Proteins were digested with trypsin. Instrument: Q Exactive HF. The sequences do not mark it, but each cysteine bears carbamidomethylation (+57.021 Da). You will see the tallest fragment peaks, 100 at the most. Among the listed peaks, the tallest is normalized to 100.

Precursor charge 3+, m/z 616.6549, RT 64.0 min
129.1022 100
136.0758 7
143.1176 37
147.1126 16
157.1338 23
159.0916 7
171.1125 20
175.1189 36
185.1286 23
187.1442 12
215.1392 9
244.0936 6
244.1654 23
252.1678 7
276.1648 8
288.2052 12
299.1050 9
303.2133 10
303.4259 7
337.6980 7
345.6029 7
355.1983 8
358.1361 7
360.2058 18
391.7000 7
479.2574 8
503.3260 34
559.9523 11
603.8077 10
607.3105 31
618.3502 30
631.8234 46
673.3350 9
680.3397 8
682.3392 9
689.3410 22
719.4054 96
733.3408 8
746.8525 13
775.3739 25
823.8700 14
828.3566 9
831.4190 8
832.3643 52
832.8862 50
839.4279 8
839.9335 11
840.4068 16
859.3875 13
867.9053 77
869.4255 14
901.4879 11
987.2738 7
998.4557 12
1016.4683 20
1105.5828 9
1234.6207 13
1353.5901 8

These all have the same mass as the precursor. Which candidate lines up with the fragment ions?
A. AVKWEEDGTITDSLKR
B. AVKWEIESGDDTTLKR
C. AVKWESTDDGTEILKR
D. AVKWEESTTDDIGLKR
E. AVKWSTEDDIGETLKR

A
Count of matched b and y ions: 14 for A, 7 for B, 7 for C, 8 for D and 6 for E.

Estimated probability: 99%
Fragment ions:
a(2)	143.1176
immonium W	159.0916
b(2)	171.1125
y(1)	175.1189
y(4)++	252.1678
y(2)	303.2133
y(6)++	360.2058
y(4)	503.3260
y(14)+++	559.9523
y(5)	618.3502
y(12)-H2O++	673.3350
y(12)++	682.3392
y(6)	719.4054
y(13)++	775.3739
y(14)++	839.4279
y(14)++ isotope	839.9335
b(9)-H2O	998.4557
b(9)	1016.4683
y(10)	1105.5828
y(11)	1234.6207